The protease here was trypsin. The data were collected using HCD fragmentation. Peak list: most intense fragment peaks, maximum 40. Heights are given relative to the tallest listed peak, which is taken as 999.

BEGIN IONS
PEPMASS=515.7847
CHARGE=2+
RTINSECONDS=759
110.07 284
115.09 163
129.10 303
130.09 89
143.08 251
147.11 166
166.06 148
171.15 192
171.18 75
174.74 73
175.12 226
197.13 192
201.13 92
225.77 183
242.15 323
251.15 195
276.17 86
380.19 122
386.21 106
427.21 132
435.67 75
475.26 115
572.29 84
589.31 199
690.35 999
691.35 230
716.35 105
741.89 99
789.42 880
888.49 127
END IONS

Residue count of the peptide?
It has 10 residues.

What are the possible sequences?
{"AAVVTNAQTR": 0.99}

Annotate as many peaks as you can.
115.09 -> a2 | 143.08 -> b2 | 175.12 -> y1 | 201.13 -> VT internal | 242.15 -> b3 | 276.17 -> y2 | 386.21 -> y3-H2O | 475.26 -> y4 | 589.31 -> y5 | 690.35 -> y6 | 789.42 -> y7 | 888.49 -> y8